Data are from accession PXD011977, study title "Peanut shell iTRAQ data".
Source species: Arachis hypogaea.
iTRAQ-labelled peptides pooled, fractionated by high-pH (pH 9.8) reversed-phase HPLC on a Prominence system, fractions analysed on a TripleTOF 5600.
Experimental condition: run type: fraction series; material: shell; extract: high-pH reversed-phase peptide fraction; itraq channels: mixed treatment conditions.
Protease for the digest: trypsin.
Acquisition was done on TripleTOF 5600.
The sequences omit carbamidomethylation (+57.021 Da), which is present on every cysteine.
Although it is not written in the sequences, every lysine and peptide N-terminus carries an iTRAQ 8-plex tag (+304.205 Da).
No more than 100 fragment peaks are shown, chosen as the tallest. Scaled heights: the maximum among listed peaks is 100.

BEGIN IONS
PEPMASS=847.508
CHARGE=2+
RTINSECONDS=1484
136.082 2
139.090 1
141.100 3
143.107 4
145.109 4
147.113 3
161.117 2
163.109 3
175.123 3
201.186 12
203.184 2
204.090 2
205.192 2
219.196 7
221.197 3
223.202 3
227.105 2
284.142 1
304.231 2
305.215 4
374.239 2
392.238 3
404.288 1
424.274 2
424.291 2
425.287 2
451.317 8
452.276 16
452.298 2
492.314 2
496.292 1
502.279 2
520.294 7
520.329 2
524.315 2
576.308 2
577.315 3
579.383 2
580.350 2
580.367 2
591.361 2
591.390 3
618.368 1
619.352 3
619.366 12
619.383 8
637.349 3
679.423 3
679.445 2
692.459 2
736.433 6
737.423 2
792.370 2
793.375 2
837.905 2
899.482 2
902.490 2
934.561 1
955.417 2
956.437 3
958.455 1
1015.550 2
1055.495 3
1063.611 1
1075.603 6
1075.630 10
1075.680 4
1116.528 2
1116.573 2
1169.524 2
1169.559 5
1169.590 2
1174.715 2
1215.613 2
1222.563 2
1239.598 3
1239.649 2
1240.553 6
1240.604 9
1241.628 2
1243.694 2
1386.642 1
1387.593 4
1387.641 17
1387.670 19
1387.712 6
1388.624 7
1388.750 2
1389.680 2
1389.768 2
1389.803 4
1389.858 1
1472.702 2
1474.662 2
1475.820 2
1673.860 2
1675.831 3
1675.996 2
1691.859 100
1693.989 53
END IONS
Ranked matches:
1. SQVPWLVEK (probable, 90%)
Bonds covered: 7 of 8 | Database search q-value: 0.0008 | Residues the ladder does not order: P4-W5
Identified fragments:
451.32  y_1 +K
580.37  y_2 +E
679.42  y_3 +V
1075.63  y_6 +PWL
1174.72  y_7 +V
392.24  b_1 +S
520.29  b_2 +Q
619.37  b_3 +V
902.49  b_5 +PW
1243.69  b_8 +LVE
502.28  b_2-18
492.31  a_2
591.36  a_3
1693.99  precursor